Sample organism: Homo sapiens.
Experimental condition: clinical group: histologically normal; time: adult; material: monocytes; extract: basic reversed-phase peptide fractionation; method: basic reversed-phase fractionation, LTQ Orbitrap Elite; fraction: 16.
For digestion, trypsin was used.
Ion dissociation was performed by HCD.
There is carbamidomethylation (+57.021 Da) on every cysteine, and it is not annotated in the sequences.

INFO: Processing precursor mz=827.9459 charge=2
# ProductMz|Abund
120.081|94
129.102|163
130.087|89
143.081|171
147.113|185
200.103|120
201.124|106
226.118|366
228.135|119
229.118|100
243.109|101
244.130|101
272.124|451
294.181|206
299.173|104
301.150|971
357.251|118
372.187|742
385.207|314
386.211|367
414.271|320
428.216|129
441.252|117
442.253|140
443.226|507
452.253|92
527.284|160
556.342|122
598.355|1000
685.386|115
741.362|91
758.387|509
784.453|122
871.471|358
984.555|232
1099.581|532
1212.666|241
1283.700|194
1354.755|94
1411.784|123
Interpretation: [Carbamyl]-TVGAALDILCPSGPIK
Posterior probability: 99%
Competing matches: -
Modifications: carbamylation on the N-terminus; Error: +0.8 ppm; Protein's organism: Homo sapiens; Measured neutral mass: 1653.877 Da; Order not shown by the fragments: T1-V2, P11-S12, P14-I15
Labelled peaks:
ion	m/z
y1-H2O	129.10
y1-NH3	130.09
AA internal	143.08
y1	147.11
GAA internal	200.10
LD-CO internal	201.12
b2-H2O	226.12
VGA internal	228.14
LD internal	229.12
b2	244.13
VGAA internal	299.17
b3	301.15
y3	357.25
b4	372.19
y4	414.27
b5	443.23
PSGPI internal	452.25
y6	598.36
y7-NH3	741.36
y7	758.39
y8	871.47
y9	984.56
y10	1099.58
y11	1212.67
y12	1283.70